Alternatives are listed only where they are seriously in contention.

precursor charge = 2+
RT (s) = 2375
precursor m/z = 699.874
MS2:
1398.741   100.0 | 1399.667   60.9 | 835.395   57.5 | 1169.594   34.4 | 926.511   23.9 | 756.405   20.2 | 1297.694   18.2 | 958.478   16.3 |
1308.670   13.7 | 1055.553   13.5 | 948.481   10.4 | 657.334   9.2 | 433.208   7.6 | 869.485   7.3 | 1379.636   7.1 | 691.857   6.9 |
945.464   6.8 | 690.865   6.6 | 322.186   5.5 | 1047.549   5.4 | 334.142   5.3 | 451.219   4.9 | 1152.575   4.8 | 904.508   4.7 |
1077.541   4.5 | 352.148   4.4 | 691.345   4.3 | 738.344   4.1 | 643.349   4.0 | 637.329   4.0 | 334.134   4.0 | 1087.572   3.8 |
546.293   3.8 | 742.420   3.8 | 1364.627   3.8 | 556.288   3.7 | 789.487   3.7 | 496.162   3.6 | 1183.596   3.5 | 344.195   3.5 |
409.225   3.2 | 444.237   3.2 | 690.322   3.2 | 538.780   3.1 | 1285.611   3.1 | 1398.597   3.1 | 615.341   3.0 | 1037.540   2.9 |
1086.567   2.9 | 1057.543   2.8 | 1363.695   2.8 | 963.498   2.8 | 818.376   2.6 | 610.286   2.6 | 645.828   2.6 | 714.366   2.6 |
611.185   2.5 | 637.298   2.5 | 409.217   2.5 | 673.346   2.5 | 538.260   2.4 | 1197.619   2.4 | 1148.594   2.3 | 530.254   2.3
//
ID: TKNEGIVTFFSR - 99%
Mods: none; Chemical formula: C63H99N17O19; Theoretical neutral mass: 1397.7303 Da; Matched intensity: 45%; Cleavages seen: 9 of 11; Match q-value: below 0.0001; Protein match: Histidine biosynthesis bifunctional protein HisIE (hisI, A0A3M7LBF5); Protein positions: 38-49; Taxon: Chryseobacterium nematophagum; Order not fixed by the main ion series: F10-R12
Peak annotations:
mz,ion
409.22,y3
556.29,y4
657.33,y5
756.41,y6
869.49,y7
926.51,y8
1055.55,y9
1169.59,y10
1297.69,y11
344.20,b3
530.25,b5
643.35,b6
742.42,b7
1037.54,y9-H2O
1152.58,y10-NH3
690.87,p-H2O++
1398.74,p

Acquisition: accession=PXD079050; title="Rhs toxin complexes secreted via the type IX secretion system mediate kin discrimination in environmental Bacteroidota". The material is from Chryseobacterium nematophagum. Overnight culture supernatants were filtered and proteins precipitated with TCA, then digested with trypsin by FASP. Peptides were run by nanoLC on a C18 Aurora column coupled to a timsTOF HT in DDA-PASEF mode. Recorded for this sample: material: culture supernatant (secreted proteins); time: overnight culture; extract: TCA precipitation. Digestion: trypsin. The mass spectrometer was timsTOF HT.